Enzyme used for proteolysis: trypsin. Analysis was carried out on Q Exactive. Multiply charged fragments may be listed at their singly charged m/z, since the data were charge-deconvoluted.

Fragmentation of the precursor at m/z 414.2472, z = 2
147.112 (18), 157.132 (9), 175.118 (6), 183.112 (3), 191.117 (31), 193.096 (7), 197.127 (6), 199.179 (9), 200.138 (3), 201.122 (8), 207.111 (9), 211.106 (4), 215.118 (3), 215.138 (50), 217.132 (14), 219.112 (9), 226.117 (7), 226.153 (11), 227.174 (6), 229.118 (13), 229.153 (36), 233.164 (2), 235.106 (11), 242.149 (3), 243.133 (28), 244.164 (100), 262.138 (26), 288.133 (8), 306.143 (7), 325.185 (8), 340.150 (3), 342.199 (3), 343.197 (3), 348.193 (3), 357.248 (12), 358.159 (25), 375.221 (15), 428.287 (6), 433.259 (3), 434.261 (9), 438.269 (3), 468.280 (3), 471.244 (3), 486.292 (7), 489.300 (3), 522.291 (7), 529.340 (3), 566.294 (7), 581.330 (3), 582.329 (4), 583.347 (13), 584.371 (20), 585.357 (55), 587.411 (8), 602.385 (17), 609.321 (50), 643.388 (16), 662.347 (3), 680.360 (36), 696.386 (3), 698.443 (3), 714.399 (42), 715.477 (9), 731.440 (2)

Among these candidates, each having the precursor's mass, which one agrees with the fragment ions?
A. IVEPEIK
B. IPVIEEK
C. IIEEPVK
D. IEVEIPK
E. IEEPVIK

Chosen: D (IEVEIPK). Compare the matched b and y ions: 4 for A, 2 for B, 3 for C, 9 for D and 4 for E.

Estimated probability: 99%
Labelled peaks:
ion	m/z
y1	147.112
y2	244.164
y3	357.248
y4	486.292
y5	585.357
y6	714.399
b2	243.133
b3	342.199
b4	471.244
y2-H2O	226.153
y4-H2O	468.280
y6-H2O	696.386
a2	215.138
internal-EVE-H2O	340.150
internal-EVE	358.159